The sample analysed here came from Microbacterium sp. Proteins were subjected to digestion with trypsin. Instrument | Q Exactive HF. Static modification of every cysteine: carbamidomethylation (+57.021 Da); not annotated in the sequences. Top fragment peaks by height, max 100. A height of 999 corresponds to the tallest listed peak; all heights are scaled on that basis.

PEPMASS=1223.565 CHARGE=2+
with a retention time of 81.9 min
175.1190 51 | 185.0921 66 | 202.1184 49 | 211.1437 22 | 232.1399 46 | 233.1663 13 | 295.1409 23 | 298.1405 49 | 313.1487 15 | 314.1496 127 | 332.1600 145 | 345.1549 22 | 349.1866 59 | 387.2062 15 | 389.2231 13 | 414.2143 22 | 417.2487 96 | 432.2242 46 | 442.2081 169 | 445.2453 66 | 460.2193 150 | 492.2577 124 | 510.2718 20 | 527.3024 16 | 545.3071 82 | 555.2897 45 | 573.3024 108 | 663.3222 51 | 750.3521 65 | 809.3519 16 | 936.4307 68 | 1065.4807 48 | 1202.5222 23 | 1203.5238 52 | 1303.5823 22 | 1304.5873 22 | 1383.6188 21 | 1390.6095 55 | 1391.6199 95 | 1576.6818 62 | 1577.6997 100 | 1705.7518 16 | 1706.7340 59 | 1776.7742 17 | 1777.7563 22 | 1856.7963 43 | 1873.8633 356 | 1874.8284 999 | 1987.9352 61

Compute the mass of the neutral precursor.
In daltons, 2445.115, from (m/z − 1.00728) × 2.

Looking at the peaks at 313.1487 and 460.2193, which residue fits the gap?
The spacing comes out at 147.0706. That corresponds to phenylalanine (F), residue mass 147.0684.

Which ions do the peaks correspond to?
[(175.1190, "y1 +R"), (232.1399, "y2 +G"), (492.2577, "y4 +PY"), (663.3222, "y6 +GN"), (750.3521, "y7 +S"), (936.4307, "y8 +W"), (1065.4807, "y9 +E"), (1202.5222, "y10 +H"), (1303.5823, "y11 +T"), (1390.6095, "y12 +S"), (1576.6818, "y13 +W"), (1705.7518, "y14 +E"), (1776.7742, "y15 +A"), (313.1487, "b4"), (460.2193, "b5 +F"), (573.3024, "b6 +I"), (1856.7963, "y16-NH3"), (295.1409, "b4-H2O"), (442.2081, "b5-H2O"), (555.2897, "b6-H2O"), (432.2242, "a5"), (545.3071, "a6"), (298.1405, "internal-PAE"), (314.1496, "internal-PSF-H2O"), (332.1600, "internal-PSF"), (445.2453, "internal-PSFI"), (1304.5873, "y11 iso1")]

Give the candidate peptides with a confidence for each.
  GAPSFIPAEWSTHEWSGNPYGR - 99%

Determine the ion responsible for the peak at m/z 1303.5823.
The ion at m/z 1303.5823 is y11, corresponding to the last 11 residues (THEWSGNPYGR), charge 1+.